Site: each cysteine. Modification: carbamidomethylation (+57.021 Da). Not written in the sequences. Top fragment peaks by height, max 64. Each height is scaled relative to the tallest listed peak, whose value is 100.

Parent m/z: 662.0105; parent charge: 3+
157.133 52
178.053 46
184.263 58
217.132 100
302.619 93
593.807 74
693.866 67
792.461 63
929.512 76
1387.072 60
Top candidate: (-17.03)-QELPFSLADAHYDLLIR
Posterior probability: 90%
Next best: n/a
Chemical formula: C92H138N22O27; Theoretical neutral mass: 1983.0102 Da; Intensity explained: 41%; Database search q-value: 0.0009; From protein: Nephrocystin 3-like N-terminal domain-containing protein (ASPBRDRAFT_162737, A0A1L9U5M6); Neutral mass: 1983.010 Da; Order not shown by the fragments: Q1-F5, S6-L7, A8-A10, Y12-R17
Matched peaks:
157.133 52 unknown
178.053 46 unknown
184.263 58 unknown
217.132 100 unknown
302.619 93 unknown
593.807 74 y10++
693.866 67 y12++
792.461 63 y6+
929.512 76 y7+
1387.072 60 unknown

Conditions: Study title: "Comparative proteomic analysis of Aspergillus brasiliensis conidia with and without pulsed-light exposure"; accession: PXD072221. Derived from Aspergillus brasiliensis CBS 101740. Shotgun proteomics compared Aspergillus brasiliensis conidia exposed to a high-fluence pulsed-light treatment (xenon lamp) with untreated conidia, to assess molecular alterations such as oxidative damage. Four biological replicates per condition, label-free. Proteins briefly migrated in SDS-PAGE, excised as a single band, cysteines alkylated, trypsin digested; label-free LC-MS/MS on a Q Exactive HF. Recorded for this sample: strain: CBS 101740; material: conidia; treatment: untreated control; dose: 0 J/cm2. Protein cleavage by trypsin. Instrument: Q Exactive HF.